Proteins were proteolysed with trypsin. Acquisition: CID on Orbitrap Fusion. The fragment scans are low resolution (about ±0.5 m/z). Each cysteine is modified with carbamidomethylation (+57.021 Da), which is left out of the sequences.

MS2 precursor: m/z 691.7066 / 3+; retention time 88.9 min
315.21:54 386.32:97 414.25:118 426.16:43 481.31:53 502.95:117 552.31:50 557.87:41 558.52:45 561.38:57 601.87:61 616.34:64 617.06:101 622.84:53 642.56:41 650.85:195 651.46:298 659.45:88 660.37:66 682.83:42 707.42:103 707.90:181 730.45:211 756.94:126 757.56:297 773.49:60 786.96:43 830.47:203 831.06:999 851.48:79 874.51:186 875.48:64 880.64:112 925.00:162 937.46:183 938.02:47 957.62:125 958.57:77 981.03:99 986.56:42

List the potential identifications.
  LSNVFVIGEGNRPM[Oxidation]VSLPK, 0.99

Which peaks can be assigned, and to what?
y10^2+: 557.87
y12^2+ +GE: 650.85
y13^2+ +I: 707.42
y17^2+: 937.46
b3 +LSN: 315.21
b4 +V: 414.25
b5 +F: 561.38
b7 +VI: 773.49
a4: 386.32
y14^2+ or b14-18^2+: 756.94
b8 or y15^2+: 830.47

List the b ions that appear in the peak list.
b3, b4, b5 and b7.

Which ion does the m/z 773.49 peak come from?
The m/z 773.49 peak is b7, meaning the first 7 residues (LSNVFVI), charge 1+.

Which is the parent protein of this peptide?
40S ribosomal protein S4 (AB1Y20_009861, A0AB34K5G3), residues 222 to 240.